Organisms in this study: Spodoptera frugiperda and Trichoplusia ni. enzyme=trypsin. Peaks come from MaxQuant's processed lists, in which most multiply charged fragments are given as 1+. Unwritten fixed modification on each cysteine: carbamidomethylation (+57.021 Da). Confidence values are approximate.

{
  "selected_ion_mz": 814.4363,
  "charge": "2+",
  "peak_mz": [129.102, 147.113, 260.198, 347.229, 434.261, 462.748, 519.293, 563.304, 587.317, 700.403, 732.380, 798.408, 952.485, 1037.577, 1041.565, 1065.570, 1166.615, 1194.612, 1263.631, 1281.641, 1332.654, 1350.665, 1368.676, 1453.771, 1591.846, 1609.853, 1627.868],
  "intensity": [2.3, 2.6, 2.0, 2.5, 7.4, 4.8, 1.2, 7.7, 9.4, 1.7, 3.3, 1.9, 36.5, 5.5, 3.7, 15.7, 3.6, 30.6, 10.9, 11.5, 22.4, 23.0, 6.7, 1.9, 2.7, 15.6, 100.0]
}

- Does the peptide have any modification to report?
  No modification to report.

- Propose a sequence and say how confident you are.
  RLTTDLDHIESSIK
Assignment confidence: very high

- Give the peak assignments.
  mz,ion
129.102,y1-H2O+
147.113,y1+
260.198,y2+
347.229,y3+
434.261,y4+
563.304,y5+
587.317,b5+
700.403,b6+
732.380,b13-H2O++
952.485,b8+
1037.577,a9+
1041.565,y9+
1065.570,b9+
1166.615,a10+
1194.612,b10+
1263.631,b11-H2O+
1281.641,b11+
1350.665,b12-H2O+
1368.676,b12+
1627.868,parent+